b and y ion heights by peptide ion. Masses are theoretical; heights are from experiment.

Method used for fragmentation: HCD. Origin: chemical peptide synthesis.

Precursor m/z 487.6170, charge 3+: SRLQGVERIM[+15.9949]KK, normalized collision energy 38
147.1128	51	y1
244.1404	29	b2
271.6559	2	b5++
275.2078	7	y2
346.2178	2	y5++
357.2245	16	b3
422.2432	4	y3
460.2733	35	y7++
463.7620	100	b8++
485.2831	18	b4
488.7841	4	y8++
520.3040	27	b9++
535.3272	4	y4
542.3045	75	b5
552.8134	2	y9++
593.8217	13	b10++
609.3553	4	y10++
641.3729	27	b6
657.8692	27	b11++
770.4155	24	b7
820.4709	4	y6
976.5608	4	y8

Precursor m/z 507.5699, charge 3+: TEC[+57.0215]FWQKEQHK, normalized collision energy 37
147.1128	62	y1
231.0975	86	b2
284.1717	86	y2
391.1282	22	b3
399.2169	5	y6++
412.2303	32	y3
492.2565	38	y7++
541.2729	84	y4
565.7907	41	y8++
645.8060	49	y9++
669.3679	100	y5
710.3273	8	y10++
797.4265	46	y6
983.5057	62	y7
1130.5741	14	y8

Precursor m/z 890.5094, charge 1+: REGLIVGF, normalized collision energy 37
166.0863	40	y1
223.1077	47	y2
286.1510	100	b2
343.1725	40	b3
456.2565	73	b4
569.3406	100	b5
668.4090	53	b6
725.4304	60	b7

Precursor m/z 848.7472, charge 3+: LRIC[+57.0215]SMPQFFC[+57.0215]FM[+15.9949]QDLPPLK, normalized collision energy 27
147.1128	12	y1
270.1924	2	b2
357.2496	14	y3
454.3024	100	y4
543.3072	5	b4
552.7916	5	y9++
567.2833	12	b9++
567.3865	7	y5
630.3392	5	b5
632.8069	12	y10++
640.8176	7	b10++
682.4134	5	y6
706.3411	5	y11++
761.3797	47	b6
810.4720	9	y7
892.4310	7	y14++
957.5074	14	y8
986.4910	28	b8
989.4276	9	b15++
1045.9696	5	b16++
1104.5758	14	y9
1133.5594	21	b9
1264.6064	21	y10
1280.6278	16	b10
1411.6748	7	y11
1440.6584	5	b11
1587.7269	5	b12

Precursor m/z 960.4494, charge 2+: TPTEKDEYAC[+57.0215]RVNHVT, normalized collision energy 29
110.0706	5	imm(H)
199.1077	16	b2
300.1554	7	b3
356.1928	12	y3
429.1980	21	b4
470.2358	8	y4
557.2930	11	b5
672.3199	17	b6
725.4053	7	y6
746.3541	15	y12++
782.8566	8	b13++
801.3625	15	b7
810.8754	14	y13++
851.3861	66	b14++
861.3992	9	y14++
885.4360	10	y7
900.9203	100	b15++
909.9256	30	y15++
956.4731	20	y8
964.4258	7	b8
1119.5364	21	y9
1248.5790	24	y10
1363.6060	43	y11
1491.7009	18	y12
1564.7061	10	b13
1620.7435	8	y13
1721.7911	7	y14

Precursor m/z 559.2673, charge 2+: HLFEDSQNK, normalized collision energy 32
147.1128	10	y1
251.1503	94	b2
261.1557	23	y2
389.2143	3	y3
398.2187	9	b3
476.2463	25	y4
527.2612	9	b4
591.2733	12	y5
642.2882	19	b5
720.3159	15	y6
729.3203	8	b6
857.3788	10	b7
867.3843	100	y7
971.4218	4	b8
980.4683	39	y8

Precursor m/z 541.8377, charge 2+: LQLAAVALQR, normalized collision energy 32
175.1190	6	y1
242.1499	100	b2
303.1775	3	y2
355.2340	20	b3
416.2616	6	y3
426.2711	5	b4
487.2987	22	y4
497.3082	2	b5
586.3671	21	y5
657.4042	35	y6
728.4413	55	y7
841.5254	87	y8
969.5840	1	y9

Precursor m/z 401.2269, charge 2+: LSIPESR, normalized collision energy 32
175.1190	12	y1
201.1234	12	b2
244.6268	14	y4++
262.1510	10	y2
301.1689	1	y5++
391.1936	5	y3
488.2463	100	y4
601.3304	14	y5
688.3624	20	y6

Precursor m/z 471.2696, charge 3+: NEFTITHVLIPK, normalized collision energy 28
147.1128	17	y1
244.0928	29	b2
244.1656	96	y2
353.7342	12	y6++
357.2496	8	y3
391.1612	8	b3
404.2580	42	y7++
460.8000	33	y8++
470.3337	8	y4
511.3239	100	y9++
569.4021	12	y5
584.8581	79	y10++
706.4610	8	y6
807.5087	25	y7
920.5928	8	y8

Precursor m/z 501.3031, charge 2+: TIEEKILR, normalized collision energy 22
175.1190	7	y1
215.1390	36	b2
288.2030	5	y2
344.1816	11	b3
394.2372	44	y6++
401.2871	9	y3
450.7793	16	y7++
473.2242	5	b4
529.3820	12	y4
658.4246	23	y5
714.4033	7	b6
787.4672	100	y6
827.4873	4	b7

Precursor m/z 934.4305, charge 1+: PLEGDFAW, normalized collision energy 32
205.0972	14	y1
211.1441	61	b2
276.1343	13	y2
340.1867	55	b3
397.2082	21	b4
512.2351	100	b5
659.3035	32	b6
730.3406	16	b7

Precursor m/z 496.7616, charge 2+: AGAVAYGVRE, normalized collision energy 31
129.0659	11	b2
148.0604	10	y1
200.1030	39	b3
299.1714	16	b4
304.1616	4	y2
312.1610	2	y5++
370.2085	5	b5
397.2138	1	y7++
403.2299	3	y3
460.2514	29	y4
533.2719	1	b6
623.3148	59	y5
694.3519	100	y6
793.4203	21	y7
864.4574	4	y8
921.4789	4	y9

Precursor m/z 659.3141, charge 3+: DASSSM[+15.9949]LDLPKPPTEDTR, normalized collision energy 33
175.1190	7	y1
187.0713	46	b2
274.1034	11	b3
276.1666	84	y2
359.6719	5	y6++
391.1936	3	y3
408.1983	44	y7++
472.2458	3	y8++
520.7722	10	y9++
577.3142	10	y10++
621.2839	5	y5
634.8277	14	y11++
691.3698	14	y12++
718.3366	24	y6
764.8875	5	y13++
808.4034	17	y14++
815.3893	100	y7
851.9194	10	y15++
895.4355	14	y16++
943.4843	6	y8
1040.5371	59	y9
1153.6212	9	y10
1268.6481	5	y11